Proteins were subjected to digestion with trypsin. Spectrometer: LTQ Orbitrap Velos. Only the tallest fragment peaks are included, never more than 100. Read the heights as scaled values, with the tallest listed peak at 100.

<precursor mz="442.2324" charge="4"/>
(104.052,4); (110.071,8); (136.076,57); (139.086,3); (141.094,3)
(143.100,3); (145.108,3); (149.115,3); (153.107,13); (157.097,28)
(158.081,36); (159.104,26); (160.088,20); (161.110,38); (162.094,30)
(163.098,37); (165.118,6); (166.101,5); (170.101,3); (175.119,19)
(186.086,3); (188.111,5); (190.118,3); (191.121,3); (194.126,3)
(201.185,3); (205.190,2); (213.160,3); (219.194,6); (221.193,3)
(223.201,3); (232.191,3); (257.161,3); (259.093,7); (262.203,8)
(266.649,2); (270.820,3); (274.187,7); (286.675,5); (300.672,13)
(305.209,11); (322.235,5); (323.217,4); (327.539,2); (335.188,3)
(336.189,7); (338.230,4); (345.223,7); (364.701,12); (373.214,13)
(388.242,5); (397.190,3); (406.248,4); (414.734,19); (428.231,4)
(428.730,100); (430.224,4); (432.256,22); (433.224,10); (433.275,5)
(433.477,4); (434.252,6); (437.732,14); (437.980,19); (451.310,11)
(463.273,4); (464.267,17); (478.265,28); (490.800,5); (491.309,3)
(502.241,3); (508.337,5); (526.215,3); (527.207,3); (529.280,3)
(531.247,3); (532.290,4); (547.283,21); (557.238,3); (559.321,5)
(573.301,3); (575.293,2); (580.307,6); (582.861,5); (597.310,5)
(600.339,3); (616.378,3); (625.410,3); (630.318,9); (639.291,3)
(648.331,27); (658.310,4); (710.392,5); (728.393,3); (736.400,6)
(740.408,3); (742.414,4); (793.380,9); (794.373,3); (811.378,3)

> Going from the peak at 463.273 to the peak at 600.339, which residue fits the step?
The match is histidine (H): gap 137.066, residue mass 137.059.

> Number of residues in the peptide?
The peptide is 14 residues long.

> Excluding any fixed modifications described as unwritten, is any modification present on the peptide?
Yes, the peptide carries an iTRAQ 8-plex tag on the N-terminus.

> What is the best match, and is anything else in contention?
(+304.21)-TGHAGQVYTDSAVR (confident, 99%)

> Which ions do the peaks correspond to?
175.12 y1
274.19 y2
345.22 y3
432.26 y4
547.28 y5
648.33 y6
463.27 b2
600.34 b3
300.67 b3++
336.19 b4++
728.39 b5
364.70 b5++
428.73 b6++
478.27 b7++
257.16 y2-NH3
529.28 y5-H2O
630.32 y6-H2O
793.38 y7-H2O
794.37 y7-NH3
397.19 y7-H2O++
710.39 b5-H2O
437.73 precursor-H2O++++
437.98 precursor-NH3++++
186.09 internal GQ
110.07 imm H
136.08 imm Y
305.21 cleaved tag